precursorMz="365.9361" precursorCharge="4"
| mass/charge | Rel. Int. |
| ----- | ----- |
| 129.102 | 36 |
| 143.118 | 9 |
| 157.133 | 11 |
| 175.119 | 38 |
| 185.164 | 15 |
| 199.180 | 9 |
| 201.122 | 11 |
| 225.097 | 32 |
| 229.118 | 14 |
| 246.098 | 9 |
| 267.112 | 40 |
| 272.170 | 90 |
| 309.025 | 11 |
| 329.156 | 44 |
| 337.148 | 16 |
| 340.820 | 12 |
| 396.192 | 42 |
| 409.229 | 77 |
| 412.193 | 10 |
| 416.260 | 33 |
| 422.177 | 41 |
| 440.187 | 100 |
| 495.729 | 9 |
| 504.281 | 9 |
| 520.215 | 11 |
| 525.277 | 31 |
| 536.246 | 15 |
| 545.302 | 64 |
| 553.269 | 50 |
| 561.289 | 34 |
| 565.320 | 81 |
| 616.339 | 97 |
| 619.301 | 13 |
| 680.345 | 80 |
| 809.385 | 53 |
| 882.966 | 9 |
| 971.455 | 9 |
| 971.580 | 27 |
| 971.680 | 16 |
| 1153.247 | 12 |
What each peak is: 175.119 [y1 +R], 272.170 [y2 +P], 409.229 [y3 +H], 565.320 [y5 +GV], 680.345 [y6 +D], 809.385 [y7 +E], 225.097 [b2 +HS], 440.187 [b4 +SQ], 553.269 [b5 +L], 396.192 [y7-18^2], 422.177 [b4-18], 536.246 [b5-17], 412.193 [a4], 525.277 [a5], 201.122 [internal-VE-28], 229.118 [internal-VE]
Sequences that fit: {"HSSQLVEDGVHPR": "almost certain, 99%"}
PTMs: none; Chemical formula: C61H97N21O21; Cleavages seen: 9 of 12; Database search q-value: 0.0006; Source protein: T-complex protein 1 subunit eta (SS50377_11183, V6LVA0); Location: 112-124; Organism: Spironucleus salmonicida; Neutral mass: 1459.715 Da

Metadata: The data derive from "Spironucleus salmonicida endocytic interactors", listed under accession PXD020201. Derived from Spironucleus salmonicida. Sample conditions: extract: native anti-HA co-immunoprecipitation eluate. Protein digestion was performed with trypsin. The instrument used was Orbitrap Fusion Lumos.